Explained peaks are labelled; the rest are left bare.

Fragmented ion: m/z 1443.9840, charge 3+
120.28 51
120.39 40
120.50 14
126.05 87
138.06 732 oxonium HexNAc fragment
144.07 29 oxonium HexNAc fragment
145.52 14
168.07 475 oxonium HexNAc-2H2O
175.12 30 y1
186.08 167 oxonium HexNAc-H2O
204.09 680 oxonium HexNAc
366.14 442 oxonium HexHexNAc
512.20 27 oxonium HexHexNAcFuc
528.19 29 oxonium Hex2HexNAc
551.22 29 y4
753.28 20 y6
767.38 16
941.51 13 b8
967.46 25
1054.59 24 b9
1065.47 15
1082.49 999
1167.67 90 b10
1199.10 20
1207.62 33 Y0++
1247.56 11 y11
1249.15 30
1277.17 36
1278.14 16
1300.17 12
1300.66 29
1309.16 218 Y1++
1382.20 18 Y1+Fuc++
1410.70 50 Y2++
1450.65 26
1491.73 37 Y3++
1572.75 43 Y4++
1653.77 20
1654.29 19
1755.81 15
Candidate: KIESINQQLLPLGNISDNM(ox)DR with an N-glycan of about 1915 Da, composition not settled, taking the precursor as the M+1 isotope peak - highly likely
Observed mass: 4328.930 Da

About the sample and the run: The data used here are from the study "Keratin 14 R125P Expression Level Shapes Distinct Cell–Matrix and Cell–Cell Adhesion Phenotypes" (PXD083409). This one is from Homo sapiens. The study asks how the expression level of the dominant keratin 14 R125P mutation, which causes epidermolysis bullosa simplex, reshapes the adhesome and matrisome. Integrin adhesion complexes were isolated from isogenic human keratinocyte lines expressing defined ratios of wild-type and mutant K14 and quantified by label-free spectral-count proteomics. Sample details: material: integrin adhesion complexes from keratinocytes; time: 72 h culture; extract: DTBP-crosslinked integrin adhesion complex isolation, in-gel trypsin digestion. Digest: trypsin. What were the spectra measured on? Q Exactive HF.